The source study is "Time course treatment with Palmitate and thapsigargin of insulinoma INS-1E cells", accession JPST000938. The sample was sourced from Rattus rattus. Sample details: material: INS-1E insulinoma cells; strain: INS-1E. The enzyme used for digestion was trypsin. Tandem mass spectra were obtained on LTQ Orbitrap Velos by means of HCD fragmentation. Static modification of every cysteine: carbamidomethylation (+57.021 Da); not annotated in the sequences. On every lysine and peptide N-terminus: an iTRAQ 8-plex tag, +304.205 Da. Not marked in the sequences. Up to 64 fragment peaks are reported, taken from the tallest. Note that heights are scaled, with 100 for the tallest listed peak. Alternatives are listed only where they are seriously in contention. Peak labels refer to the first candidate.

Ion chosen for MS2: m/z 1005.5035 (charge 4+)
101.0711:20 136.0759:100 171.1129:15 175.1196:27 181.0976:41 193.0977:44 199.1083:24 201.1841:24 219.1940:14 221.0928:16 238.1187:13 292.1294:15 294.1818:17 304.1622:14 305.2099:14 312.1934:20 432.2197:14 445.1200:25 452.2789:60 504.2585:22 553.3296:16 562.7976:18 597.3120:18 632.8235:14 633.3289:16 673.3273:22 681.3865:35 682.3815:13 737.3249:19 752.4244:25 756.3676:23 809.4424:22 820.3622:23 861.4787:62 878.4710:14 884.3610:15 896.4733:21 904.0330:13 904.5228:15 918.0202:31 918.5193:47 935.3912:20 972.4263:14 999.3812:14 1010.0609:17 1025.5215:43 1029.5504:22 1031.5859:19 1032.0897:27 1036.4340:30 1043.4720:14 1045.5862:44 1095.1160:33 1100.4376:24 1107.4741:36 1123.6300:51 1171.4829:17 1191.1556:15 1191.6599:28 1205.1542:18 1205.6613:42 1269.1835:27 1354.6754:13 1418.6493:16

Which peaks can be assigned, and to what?
175.12 y1, 304.16 y2, 432.22 y3, 737.32 y6, 884.36 y7, 999.38 y8, 1100.44 y9, 1171.48 y10, 452.28 b1, 553.33 b2, 681.39 b3, 752.42 b4, 809.44 b5, 896.47 b6, 1025.52 b7, 861.48 b14++, 918.02 b15++, 1010.06 b17++, 1045.59 b18++, 1095.12 b19++, 1123.63 b20++, 1205.15 b21++, 1269.18 b22++, 673.33 y6-CH4SO, 820.36 y7-CH4SO, 935.39 y8-CH4SO, 1036.43 y9-CH4SO, 1107.47 y10-CH4SO, 1418.65 y13-CH4SO, 878.47 b6-H2O, 171.11 int. LG, 181.10 int. PT-H2O, 193.10 int. GY-CO, 199.11 int. PT, 221.09 int. GY, 292.13 int. YQ, 294.18 int. PTL-H2O, 312.19 int. PTL, 101.07 imm. Q, 136.08 imm. Y, 305.21 tag ion, 682.38 b3 isotope, 918.52 b15++ isotope, 1205.66 b21++ isotope

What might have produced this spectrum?
1) FTQAGSEVSALLGRIPSAVGYQPTLATDM(+15.99)GTM(+15.99)QER (confidence 0.99)

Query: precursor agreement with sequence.
m/z (calc) = 1005.5093; error = -5.8 ppm.

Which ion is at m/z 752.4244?
That peak, m/z 752.4244, is b4: the first 4 residues (FTQA), charge 1+.

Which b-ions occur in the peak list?
b1, b2, b3, b4, b5, b6, b7, b14, b15, b17, b18, b19, b20, b21 and b22.